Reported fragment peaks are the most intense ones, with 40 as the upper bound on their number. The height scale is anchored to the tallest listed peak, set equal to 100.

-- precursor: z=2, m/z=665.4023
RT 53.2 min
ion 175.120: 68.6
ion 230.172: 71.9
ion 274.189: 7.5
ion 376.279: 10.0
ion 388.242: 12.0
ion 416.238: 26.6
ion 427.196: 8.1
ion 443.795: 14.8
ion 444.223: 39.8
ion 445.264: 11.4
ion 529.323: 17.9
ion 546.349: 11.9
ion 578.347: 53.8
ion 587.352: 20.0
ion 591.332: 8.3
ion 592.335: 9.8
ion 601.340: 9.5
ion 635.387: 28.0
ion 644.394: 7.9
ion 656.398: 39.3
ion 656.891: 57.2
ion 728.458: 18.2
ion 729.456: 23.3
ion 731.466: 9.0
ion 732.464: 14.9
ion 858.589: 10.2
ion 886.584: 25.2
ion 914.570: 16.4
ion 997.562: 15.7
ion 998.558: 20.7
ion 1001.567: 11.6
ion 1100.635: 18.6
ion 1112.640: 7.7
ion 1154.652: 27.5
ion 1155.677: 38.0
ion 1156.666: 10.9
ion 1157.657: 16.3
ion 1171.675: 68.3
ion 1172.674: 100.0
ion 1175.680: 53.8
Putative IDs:
1. (tmt)-GELK(tmt)PGDR (moderate, 80%)
2. something unlisted (very weak, 20%)
Precursor neutral mass: 1328.790 Da
Fragment assignments: 175.12 y1; 230.17 intact tag; 388.24 a2; 416.24 b2; 427.20 y4-NH3; 443.80 b4^2; 444.22 y4; 529.32 b3; 578.35 b7^2; 656.40 prec-H2O^2; 656.89 prec-NH3^2; 858.59 a4; 886.58 b4; 914.57 y6; 1155.68 b7

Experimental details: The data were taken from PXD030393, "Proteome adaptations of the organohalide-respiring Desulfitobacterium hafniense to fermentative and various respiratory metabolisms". The sample material stems from Desulfitobacterium hafniense DCB-2. Proteins were proteolysed with trypsin. Instrument: Orbitrap Fusion Lumos; fragmentation: HCD.